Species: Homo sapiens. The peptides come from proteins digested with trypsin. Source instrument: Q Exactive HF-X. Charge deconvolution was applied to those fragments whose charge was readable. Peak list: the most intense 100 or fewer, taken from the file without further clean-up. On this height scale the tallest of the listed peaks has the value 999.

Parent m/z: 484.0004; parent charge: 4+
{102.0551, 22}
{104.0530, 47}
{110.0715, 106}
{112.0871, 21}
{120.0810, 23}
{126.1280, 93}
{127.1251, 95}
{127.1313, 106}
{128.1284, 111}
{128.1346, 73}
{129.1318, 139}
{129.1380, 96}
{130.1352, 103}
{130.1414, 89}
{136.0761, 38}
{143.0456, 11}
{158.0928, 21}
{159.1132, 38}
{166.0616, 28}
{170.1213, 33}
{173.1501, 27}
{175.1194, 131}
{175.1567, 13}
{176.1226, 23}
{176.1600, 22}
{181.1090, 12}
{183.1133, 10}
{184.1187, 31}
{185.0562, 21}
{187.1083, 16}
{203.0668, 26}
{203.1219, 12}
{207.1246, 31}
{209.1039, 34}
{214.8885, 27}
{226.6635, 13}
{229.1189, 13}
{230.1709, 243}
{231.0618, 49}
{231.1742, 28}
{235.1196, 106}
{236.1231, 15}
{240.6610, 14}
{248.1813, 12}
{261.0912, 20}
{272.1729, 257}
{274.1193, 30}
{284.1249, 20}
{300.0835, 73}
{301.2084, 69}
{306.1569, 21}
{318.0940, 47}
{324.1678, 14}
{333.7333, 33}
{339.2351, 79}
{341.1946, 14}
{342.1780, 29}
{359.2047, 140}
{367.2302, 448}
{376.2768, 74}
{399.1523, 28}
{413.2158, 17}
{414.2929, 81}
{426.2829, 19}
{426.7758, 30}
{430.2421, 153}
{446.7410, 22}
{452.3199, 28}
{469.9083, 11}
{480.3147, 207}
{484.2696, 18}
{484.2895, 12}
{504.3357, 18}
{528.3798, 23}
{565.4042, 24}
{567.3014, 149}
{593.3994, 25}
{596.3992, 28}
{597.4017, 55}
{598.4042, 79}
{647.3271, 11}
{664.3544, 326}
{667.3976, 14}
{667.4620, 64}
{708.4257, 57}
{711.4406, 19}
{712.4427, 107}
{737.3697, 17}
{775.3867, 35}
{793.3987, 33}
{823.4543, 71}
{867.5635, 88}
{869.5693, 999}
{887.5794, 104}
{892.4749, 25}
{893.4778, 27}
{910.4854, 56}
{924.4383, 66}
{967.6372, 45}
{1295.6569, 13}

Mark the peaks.
175.1194,y1
359.2047,y3
430.2421,y4
567.3014,y5
664.3544,y6
793.3987,y7
924.4383,y8
367.2302,b1
184.1187,b1++
480.3147,b2
240.6610,b2++
593.3994,b3
708.4257,b4
823.4543,b5
910.4854,b6
158.0928,y1-NH3
341.1946,y3-H2O
342.1780,y3-NH3
413.2158,y4-NH3
647.3271,y6-NH3
324.1678,y6-NH3++
775.3867,y7-H2O
892.4749,b6-H2O
446.7410,b6-H2O++
339.2351,a1
452.3199,a2
565.4042,a3
159.1132,SV-CO internal
181.1090,HA-CO internal
185.0562,DS-H2O internal
187.1083,SV internal
203.0668,DS internal
207.1246,PH-CO internal
209.1039,HA internal
229.1189,LD internal
231.0618,DD internal
235.1196,PH internal
261.0912,ME internal
300.0835,DDS-H2O internal
306.1569,PHA internal
318.0940,DDS internal
102.0551,immonium E
104.0530,immonium M
110.0715,immonium H
112.0871,immonium R-NH3
230.1709,intact tag
126.1280,reporter
127.1251,reporter
127.1313,reporter
128.1284,reporter
128.1346,reporter
129.1318,reporter
129.1380,reporter
130.1352,reporter
130.1414,reporter
176.1226,y1 M+1
231.1742,intact tag M+1
236.1231,PH internal M+1
893.4778,b6-H2O M+1

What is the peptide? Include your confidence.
{"[+229.1629]-HLLDDSVMEPHAPSR": 0.99}